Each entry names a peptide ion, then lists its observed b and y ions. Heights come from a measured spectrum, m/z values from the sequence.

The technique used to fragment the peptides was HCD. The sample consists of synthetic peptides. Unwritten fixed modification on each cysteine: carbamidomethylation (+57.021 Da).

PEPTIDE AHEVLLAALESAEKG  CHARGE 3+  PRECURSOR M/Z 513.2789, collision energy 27
202.611(1) "y4(2+)"
204.134(21) "y2"
209.103(4) "b2"
246.127(1) "y5(2+)"
275.653(1) "b5(2+)"
310.648(2) "y6(2+)"
332.195(6) "b6(2+)"
333.177(11) "y3"
338.146(6) "b3"
367.190(19) "y7(2+)"
367.713(33) "b7(2+)"
402.709(6) "y8(2+)"
403.232(34) "b8(2+)"
404.214(18) "y4"
437.214(15) "b4"
438.227(5) "y9(2+)"
459.774(10) "b9(2+)"
491.246(76) "y5"
494.769(1) "y10(2+)"
524.295(4) "b10(2+)"
550.298(48) "b5"
551.311(11) "y11(2+)"
567.811(2) "b11(2+)"
620.289(100) "y6"
663.382(49) "b6"
733.373(44) "y7"
734.420(74) "b7"
804.410(25) "y8"
805.457(94) "b8"
875.447(14) "y9"
918.541(8) "b9"
988.531(1) "y10"
1047.583(1) "b10"

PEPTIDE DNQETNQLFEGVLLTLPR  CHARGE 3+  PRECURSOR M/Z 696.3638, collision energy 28
175.119(10) "y1"
230.077(5) "b2"
272.172(32) "y2"
356.739(3) "y6(2+)"
358.136(9) "b3"
385.256(31) "y3"
486.303(94) "y4"
487.178(14) "b4"
588.226(5) "b5"
599.388(100) "y5"
712.472(86) "y6"
811.540(9) "y7"
830.328(23) "b7"
868.561(51) "y8"
943.412(28) "b8"
997.604(27) "y9"
1144.672(26) "y10"
1276.544(9) "b11"

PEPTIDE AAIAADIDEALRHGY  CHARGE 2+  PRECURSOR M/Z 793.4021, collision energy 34
143.081(20) "b2"
182.081(2) "y1"
239.103(2) "y2"
256.166(100) "b3"
327.203(39) "b4"
376.162(25) "y3"
398.240(8) "b5"
423.217(2) "y7(2+)"
480.730(3) "y8(2+)"
513.267(14) "b6"
532.263(20) "y4"
537.272(6) "y9(2+)"
594.786(7) "y10(2+)"
626.351(2) "b7"
630.304(12) "y11(2+)"
645.347(14) "y5"
665.823(18) "y12(2+)"
674.354(1) "b13(2+)"
702.865(2) "b14(2+)"
716.384(28) "y6"
722.365(10) "y13(2+)"
741.378(1) "b8"
757.884(2) "y14(2+)"
845.426(50) "y7"
870.420(1) "b9"
941.457(1) "b10"
960.453(61) "y8"
1073.537(46) "y9"
1188.564(55) "y10"
1210.643(7) "b12"
1259.601(57) "y11"
1330.639(55) "y12"
1443.723(4) "y13"

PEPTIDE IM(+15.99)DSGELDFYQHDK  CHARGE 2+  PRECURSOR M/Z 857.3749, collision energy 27
147.113(12) "y1"
261.127(53) "b2"
262.140(21) "y2"
376.154(36) "b3"
399.199(46) "y3"
463.186(18) "b4"
520.207(4) "b5"
527.257(23) "y4"
626.286(2) "y10(2+)"
649.250(21) "b6"
669.802(17) "y11(2+)"
690.321(35) "y5"
726.809(1) "b12(2+)"
727.315(25) "y12(2+)"
762.334(10) "b7"
784.322(6) "b13(2+)"
800.833(72) "y13(2+)"
837.389(51) "y6"
877.361(12) "b8"
952.416(54) "y7"
1024.429(10) "b9"
1065.500(51) "y8"
1187.493(4) "b10"
1194.543(15) "y9"
1251.564(42) "y10"
1315.551(4) "b11"
1338.596(39) "y11"
1452.610(4) "b12"
1453.623(100) "y12"
1567.637(3) "b13"
1600.658(2) "y13"

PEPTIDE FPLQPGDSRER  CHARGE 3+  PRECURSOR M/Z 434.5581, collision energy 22
175.119(2) "y1"
245.128(10) "b2"
274.151(100) "y4(2+)"
331.664(1) "y5(2+)"
358.213(3) "b3"
360.175(1) "y6(2+)"
408.702(44) "y7(2+)"
472.731(24) "y8(2+)"
486.271(9) "b4"
529.273(84) "y9(2+)"
547.295(2) "y4"
564.278(1) "b10(2+)"
577.799(65) "y10(2+)"
755.372(22) "b7"
816.396(2) "y7"

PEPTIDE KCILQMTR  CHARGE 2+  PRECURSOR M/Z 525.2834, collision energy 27
175.119(6) "y1"
276.167(5) "y2"
289.133(10) "b2"
402.217(7) "b3"
407.207(6) "y3"
461.236(10) "y7(2+)"
515.301(3) "b4"
535.266(13) "y4"
648.350(32) "y5"
761.434(51) "y6"
875.448(2) "b7"
921.464(100) "y7"

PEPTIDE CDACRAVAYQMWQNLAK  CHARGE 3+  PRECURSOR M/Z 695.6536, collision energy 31
147.113(31) "y1"
218.150(21) "y2"
276.065(23) "b2"
332.121(8) "b5(2+)"
367.639(43) "b6(2+)"
417.173(34) "b7(2+)"
445.277(29) "y4"
452.692(45) "b8(2+)"
573.336(31) "y5"
598.253(10) "b10(2+)"
734.271(34) "b6"
759.415(82) "y6"
789.914(7) "y13(2+)"
833.339(56) "b7"
890.455(100) "y7"
904.376(97) "b8"
962.961(9) "y16(2+)"
1018.514(33) "y8"
1067.440(51) "b9"
1195.498(22) "b10"
1252.614(9) "y10"

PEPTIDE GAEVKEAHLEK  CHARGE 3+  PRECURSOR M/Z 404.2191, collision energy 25
129.066(49) "b2"
147.113(32) "y1"
258.108(20) "b3"
263.653(18) "y4(2+)"
299.171(36) "y5(2+)"
363.693(9) "y6(2+)"
389.239(17) "y3"
411.709(21) "b8(2+)"
427.740(53) "y7(2+)"
477.274(77) "y8(2+)"
526.298(11) "y4"
541.796(100) "y9(2+)"
577.314(9) "y10(2+)"
597.336(17) "y5"
614.314(9) "b6"
726.378(23) "y6"

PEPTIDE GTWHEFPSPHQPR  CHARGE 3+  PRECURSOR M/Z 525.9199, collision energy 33
159.076(15) "b2"
175.119(34) "y1"
272.172(70) "y2"
317.675(84) "y5(2+)"
361.191(9) "y6(2+)"
379.666(5) "b6(2+)"
400.230(37) "y3"
409.717(39) "y7(2+)"
428.193(21) "b7(2+)"
471.709(9) "b8(2+)"
482.215(15) "b4"
483.251(51) "y8(2+)"
537.289(45) "y4"
547.773(19) "y9(2+)"
611.257(18) "b5"
616.302(76) "y10(2+)"
634.342(100) "y5"
721.374(22) "y6"
758.326(40) "b6"
818.427(29) "y7"
942.410(11) "b8"
965.495(9) "y8"